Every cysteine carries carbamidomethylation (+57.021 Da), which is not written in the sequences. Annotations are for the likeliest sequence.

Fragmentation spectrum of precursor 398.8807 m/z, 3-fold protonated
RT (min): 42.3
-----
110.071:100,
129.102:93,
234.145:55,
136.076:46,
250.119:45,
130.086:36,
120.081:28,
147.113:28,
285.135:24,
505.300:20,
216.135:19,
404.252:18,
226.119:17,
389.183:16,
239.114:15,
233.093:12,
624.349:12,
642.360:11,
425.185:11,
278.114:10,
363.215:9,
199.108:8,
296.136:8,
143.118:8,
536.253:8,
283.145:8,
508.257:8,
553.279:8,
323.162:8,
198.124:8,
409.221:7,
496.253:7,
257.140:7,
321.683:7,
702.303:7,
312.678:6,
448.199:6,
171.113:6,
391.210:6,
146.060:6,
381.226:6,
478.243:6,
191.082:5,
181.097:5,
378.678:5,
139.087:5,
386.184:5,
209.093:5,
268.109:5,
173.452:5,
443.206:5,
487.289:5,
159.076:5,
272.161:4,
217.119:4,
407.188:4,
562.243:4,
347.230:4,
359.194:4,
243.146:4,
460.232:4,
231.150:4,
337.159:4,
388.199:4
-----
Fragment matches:
- y1, 147.113
- y2, 234.145
- y3, 347.230
- y4, 404.252
- y5, 505.300
- y6, 642.360
- y6^2, 321.683
- b2, 243.146
- b4, 553.279
- y1-H2O, 129.102
- y1-NH3, 130.086
- y2-H2O, 216.135
- y2-NH3, 217.119
- y5-H2O, 487.289
- y6-H2O, 624.349
- y6-H2O^2, 312.678
- b2-NH3, 226.119
- b3-H2O, 388.199
- b3-NH3, 389.183
- b4-NH3, 536.253
- b5-NH3^2, 337.159
- internal GI-CO, 143.118
- internal TG, 159.076
- internal GI, 171.113
- internal HT, 239.114
- internal NY-CO, 250.119
- internal FH-CO, 257.140
- internal TGI, 272.161
- internal NY, 278.114
- internal FH, 285.135
- internal HTG, 296.136
- internal TGIS, 359.194
- internal FHT, 386.184
- internal HTGI, 409.221
- internal NYF, 425.185
- internal FHTG, 443.206
- internal YFH, 448.199
- internal NYFH, 562.243
- H immonium, 110.071
- F immonium, 120.081
- Y immonium, 136.076
Matches:
* KNYFHTGISK | 99%
Modified residues: none; Error: +0.8 ppm; Cleavages seen: 7 of 9; Protein's organism: Fusobacterium nucleatum; Precursor neutral mass: 1193.620 Da; Residues the ladder does not order: K1-N2, Y3-F4

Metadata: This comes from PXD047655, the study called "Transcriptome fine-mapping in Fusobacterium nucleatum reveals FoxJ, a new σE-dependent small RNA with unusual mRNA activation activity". Source organism: Fusobacterium nucleatum subsp. nucleatum ATCC 23726. Sample conditions: strain: ATCC 23726; material: cells; genome: NZ_CP028109.1. The proteins had been digested by trypsin. MS instrument: Orbitrap Fusion | fragmentation: HCD.